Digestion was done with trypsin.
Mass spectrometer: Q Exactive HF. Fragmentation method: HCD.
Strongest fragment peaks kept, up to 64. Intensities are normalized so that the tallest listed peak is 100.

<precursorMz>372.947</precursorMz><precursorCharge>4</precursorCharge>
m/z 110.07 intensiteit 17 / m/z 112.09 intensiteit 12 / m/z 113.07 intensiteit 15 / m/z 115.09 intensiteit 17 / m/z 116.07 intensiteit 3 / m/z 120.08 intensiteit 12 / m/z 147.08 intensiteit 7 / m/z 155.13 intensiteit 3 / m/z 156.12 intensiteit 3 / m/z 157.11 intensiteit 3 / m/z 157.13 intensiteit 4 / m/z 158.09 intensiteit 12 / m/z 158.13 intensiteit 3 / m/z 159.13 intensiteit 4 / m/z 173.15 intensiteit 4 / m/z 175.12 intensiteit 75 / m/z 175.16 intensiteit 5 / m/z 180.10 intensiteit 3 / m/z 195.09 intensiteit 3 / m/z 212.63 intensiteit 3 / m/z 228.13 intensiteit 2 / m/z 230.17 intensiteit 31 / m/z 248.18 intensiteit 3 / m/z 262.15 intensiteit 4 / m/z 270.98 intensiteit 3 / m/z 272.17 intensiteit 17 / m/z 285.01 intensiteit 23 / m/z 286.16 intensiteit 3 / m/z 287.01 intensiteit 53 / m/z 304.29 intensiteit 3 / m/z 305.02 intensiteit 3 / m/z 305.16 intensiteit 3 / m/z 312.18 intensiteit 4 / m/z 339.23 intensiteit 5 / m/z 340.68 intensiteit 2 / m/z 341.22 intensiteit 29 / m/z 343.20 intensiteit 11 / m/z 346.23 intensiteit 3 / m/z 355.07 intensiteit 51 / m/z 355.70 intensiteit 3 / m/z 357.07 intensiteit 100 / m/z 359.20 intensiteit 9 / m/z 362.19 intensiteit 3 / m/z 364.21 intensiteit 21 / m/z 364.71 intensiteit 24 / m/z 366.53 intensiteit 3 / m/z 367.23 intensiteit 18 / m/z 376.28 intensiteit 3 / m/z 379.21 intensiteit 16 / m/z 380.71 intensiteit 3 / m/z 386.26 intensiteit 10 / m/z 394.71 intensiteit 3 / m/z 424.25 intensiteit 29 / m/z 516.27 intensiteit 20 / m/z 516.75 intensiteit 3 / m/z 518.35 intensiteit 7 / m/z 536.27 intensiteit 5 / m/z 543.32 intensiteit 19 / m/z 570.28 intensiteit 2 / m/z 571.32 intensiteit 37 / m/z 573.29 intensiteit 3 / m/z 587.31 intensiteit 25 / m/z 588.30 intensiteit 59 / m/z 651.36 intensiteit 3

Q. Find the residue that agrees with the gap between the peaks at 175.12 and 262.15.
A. Spacing 87.03 -> serine (S), residue mass 87.03.

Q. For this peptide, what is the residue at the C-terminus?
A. Arginine, R.

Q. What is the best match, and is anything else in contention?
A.
1. (+229.16)-HFHHGEGVPSR 90%

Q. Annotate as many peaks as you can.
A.
110.07: Imm-H
112.09: Imm-R-NH3
120.08: Imm-F
157.11: y1-H2O
158.09: y1-NH3
175.12: y1
180.10: y3++
230.17: tag ion
262.15: y2
339.23: a1
359.20: y3
367.23: b1
394.71: b4++
651.36: b3

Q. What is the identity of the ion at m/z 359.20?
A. Identity of m/z 359.20: y3 - the last 3 residues (PSR), charge 1+.